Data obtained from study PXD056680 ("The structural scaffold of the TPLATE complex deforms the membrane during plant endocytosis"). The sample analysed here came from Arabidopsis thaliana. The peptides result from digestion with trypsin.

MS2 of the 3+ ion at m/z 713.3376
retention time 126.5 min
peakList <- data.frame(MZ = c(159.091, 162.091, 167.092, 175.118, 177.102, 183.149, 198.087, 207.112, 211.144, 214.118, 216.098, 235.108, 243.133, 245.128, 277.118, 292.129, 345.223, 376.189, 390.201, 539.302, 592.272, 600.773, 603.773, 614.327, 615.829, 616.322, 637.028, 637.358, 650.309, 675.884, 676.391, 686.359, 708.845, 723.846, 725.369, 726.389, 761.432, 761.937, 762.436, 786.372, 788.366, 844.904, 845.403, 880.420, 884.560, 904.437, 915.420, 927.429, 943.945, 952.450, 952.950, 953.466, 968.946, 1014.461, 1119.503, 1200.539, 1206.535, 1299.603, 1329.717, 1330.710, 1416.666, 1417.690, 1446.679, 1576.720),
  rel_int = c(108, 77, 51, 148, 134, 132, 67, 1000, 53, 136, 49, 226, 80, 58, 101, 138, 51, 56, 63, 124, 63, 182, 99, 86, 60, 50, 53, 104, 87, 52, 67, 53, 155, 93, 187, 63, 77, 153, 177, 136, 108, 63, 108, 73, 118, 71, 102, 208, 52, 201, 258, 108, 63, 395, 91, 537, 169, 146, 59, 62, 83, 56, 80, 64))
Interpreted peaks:
175.12 → y(1)
345.22 → y(3)
539.30 → y(4)
725.37 → y(6)
927.43 → y(8)
1014.46 → y(9)
1200.54 → y(10)
600.77 → y(10) 2+
1299.60 → y(11)
650.31 → y(11) 2+
1446.68 → y(12)
723.85 → y(12) 2+
788.37 → y(13) 2+
844.90 → y(14) 2+
880.42 → y(15) 2+
952.45 → y(17) 2+
235.11 → b(2)
292.13 → b(3)
915.42 → y(16)-NH3 2+
943.95 → y(17)-NH3 2+
207.11 → a(2)
198.09 → GSA-H2O internal
216.10 → GSA internal
243.13 → LE internal
277.12 → EF internal
376.19 → EFV internal
390.20 → LEF internal
159.09 → imm(W)
845.40 → y(14) 2+ M+1
952.95 → y(17) 2+ M+1
Candidates:
- SFGSALEFVWSSDGEH[Carbamidomethyl]AVR [90%]
Modifications: carbamidomethylation on H16
Elemental formula: C95H136N26O31
Matched intensity: 63%
Backbone bonds with an ion: 14 of 18
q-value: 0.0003